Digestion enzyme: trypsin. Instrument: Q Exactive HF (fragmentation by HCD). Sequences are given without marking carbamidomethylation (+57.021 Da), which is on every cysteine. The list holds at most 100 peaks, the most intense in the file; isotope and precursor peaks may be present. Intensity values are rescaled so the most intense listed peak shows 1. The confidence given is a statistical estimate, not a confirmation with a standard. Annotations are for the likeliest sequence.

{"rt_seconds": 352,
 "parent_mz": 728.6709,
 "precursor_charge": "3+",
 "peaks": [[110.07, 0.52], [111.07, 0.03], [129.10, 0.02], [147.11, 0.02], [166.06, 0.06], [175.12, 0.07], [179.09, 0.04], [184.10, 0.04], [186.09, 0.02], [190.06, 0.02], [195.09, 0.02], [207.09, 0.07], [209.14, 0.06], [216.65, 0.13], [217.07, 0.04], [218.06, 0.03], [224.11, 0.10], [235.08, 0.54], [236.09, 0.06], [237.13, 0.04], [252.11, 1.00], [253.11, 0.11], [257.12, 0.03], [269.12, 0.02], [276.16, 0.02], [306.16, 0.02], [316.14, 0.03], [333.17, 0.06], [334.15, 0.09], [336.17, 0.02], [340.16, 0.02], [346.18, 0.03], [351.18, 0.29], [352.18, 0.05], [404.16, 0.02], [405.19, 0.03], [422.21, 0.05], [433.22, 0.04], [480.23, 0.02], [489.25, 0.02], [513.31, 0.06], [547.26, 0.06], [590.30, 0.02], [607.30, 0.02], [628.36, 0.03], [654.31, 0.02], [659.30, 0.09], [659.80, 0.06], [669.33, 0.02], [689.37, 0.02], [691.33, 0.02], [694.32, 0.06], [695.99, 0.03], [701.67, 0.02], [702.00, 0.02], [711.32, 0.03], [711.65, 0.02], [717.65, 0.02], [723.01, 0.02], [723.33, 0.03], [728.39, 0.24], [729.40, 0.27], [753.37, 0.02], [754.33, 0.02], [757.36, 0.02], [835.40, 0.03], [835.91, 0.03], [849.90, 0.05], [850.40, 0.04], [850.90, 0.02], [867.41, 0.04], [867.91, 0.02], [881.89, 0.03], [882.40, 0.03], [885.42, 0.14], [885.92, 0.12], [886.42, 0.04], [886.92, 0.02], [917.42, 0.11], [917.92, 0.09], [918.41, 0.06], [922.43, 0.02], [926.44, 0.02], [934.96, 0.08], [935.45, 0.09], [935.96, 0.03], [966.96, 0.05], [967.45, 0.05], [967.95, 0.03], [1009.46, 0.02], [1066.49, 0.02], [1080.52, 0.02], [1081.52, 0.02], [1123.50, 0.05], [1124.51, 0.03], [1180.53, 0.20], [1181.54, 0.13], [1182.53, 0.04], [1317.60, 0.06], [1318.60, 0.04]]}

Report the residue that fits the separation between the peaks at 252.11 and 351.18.
The separation is 99.07, consistent with valine (V) at residue mass 99.07.

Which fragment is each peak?
ion	m/z
y1 +R	175.12
y3 +GN	346.18
y4 +S	433.22
y5 +N	547.26
y6 +F	694.32
y7 +K(+100.02)	922.43
y8 +S	1009.46
y9 +G	1066.49
y10 +G	1123.50
y11 +G	1180.53
y12 +H	1317.60
y12^2	659.30
y16^2	881.89
y17^2 +A	917.42
y18^2 +V	966.96
b2 +NH	252.11
b3 +V	351.18
b4 +A	422.21
b6 +GQ	607.30
b7 +M(+15.99)	754.33
b8 +L	867.41
y16-CH4SO^2	849.90
y17-CH4SO^2	885.42
y18-CH4SO^2	934.96
b2-NH3	235.08
b3-H2O	333.17
b3-NH3	334.15
b4-NH3	405.19
a2	224.11
p-NH3^3	723.01
internal GQ	186.09
internal HG	195.09
internal HV-CO	209.14
internal HV	237.13
internal AGQ	257.12
internal AGQM(+15.99)	404.16
imm. H	110.07
imm. H M+1	111.07
b2-NH3 M+1	236.09
b2 M+1	253.11
b3 M+1	352.18
y12^2 M+1	659.80
p-NH3^3 M+1	723.33
y16^2 M+1	882.40
y17-CH4SO^2 M+1	885.92
y17-CH4SO^2 M+2	886.42
y17-CH4SO^2 M+3	886.92
y17^2 M+1	917.92
y18-CH4SO^2 M+1	935.45
y18-CH4SO^2 M+2	935.96
y10 M+1	1124.51
y11 M+1	1181.54
y11 M+2	1182.53
y12 M+1	1318.60

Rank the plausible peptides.
NHVAGQM(+15.99)LHGGGSK(+100.02)FNSGNR
Match confidence: very high, 99%

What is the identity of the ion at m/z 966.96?
The ion y18^2 accounts for m/z 966.96: the last 18 residues (VAGQMLHGGGSKFNSGNR), charge 2+.

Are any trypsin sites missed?
Missed sites: 0.